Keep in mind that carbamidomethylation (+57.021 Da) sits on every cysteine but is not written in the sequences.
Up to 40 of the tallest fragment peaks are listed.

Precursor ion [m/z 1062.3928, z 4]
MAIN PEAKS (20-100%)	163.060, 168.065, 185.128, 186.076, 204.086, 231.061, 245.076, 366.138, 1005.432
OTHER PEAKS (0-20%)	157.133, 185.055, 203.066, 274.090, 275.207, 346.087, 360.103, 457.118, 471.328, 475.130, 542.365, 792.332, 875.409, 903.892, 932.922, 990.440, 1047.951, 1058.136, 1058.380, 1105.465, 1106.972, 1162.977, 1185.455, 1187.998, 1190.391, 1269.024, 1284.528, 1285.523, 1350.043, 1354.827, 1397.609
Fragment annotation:
y2+ 275.207
y4+ 471.328
y5+ 542.365
y15++ 875.409
y16++ 932.922
y17++ 990.440
y18++ 1047.951
y19++ 1105.465
y20++ 1162.977
b2+ 185.128
b11+ 1190.391
a2+ 157.133
precursor-NH3++++ 1058.136
internal-DDD 346.087
internal-DED 360.103
internal-DEDD 475.130
precursor-NH3++++ 13C 1058.380
Interpretation: LAADEDDDDDDEEDDDEDDDDDDFDDEEAEEKAPVKK, fairly confident, 90%
Mods: none | Calculated monoisotopic mass: 4245.5433 Da | Precursor mass error: -0.3 ppm | Bonds covered: 11 of 36 | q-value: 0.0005 | Neutral mass: 4245.542 Da

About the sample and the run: The proteins underwent trypsin digestion. Tandem mass spectra were obtained by HCD.